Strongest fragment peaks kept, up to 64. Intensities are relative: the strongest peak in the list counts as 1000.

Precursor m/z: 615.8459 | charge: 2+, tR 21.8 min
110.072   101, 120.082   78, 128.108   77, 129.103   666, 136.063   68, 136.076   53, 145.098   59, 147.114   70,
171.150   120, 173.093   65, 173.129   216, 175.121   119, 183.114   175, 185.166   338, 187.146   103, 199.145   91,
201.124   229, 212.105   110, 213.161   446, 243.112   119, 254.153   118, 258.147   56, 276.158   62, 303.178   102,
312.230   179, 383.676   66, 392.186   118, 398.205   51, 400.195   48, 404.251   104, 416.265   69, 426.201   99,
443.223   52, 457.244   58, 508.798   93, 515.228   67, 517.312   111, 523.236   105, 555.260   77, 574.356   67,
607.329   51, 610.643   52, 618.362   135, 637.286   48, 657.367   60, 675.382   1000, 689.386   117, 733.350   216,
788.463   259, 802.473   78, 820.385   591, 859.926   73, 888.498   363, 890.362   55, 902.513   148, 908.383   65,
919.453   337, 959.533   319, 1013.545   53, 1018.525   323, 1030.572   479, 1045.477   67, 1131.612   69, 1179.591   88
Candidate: VTAGNLGTTLAGR (0.99)
Formula: C51H91N17O18 | Calculated monoisotopic mass: 1229.6728 Da | Precursor error: +3.6 ppm | From protein: Methyl-accepting chemotaxis protein (C3Y92_07575, A0A4P6HKQ3)
Assigned peaks: y7+ = 675.382 | y11+ = 1030.572 | y10+ = 959.533 | y8+ = 788.463 | b2+ = 201.124 | a2+ = 173.129 | b2-H2O+ = 183.114 | y9+ = 902.513 | y6+ = 618.362 | y1+ = 175.121 | internal AGN = 243.112 | b3-H2O+ = 254.153 | y5+ = 517.312 | y3+ = 303.178 | b5-NH3+ = 426.201 | y4+ = 416.265 | y12+ = 1131.612 | y7-H2O+ = 657.367 | y11-NH3+ = 1013.545 | b5+ = 443.223 | prec-NH3++ = 607.329
Likely interfering peptide: KSDSHLDFDLDAVKEK, charge 3, m/z 616.31; its peaks: y1+ = 147.114 | y2+ = 276.158 | y3+ = 404.251 | b5+ = 555.260 | y5+ = 574.356 | y6+ = 689.386 | y7+ = 802.473 | y10+ = 1179.591

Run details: Experimental condition: material: cells; genotype: wild type; treatment: electron donor: methanol; dose: 20 mM; medium: sulfate basal medium with cobalt and vitamin B12; time: mid-exponential phase. The peptides come from proteins digested with trypsin. Mass spectrometer: Orbitrap Exploris 480. Fragmentation method: HCD.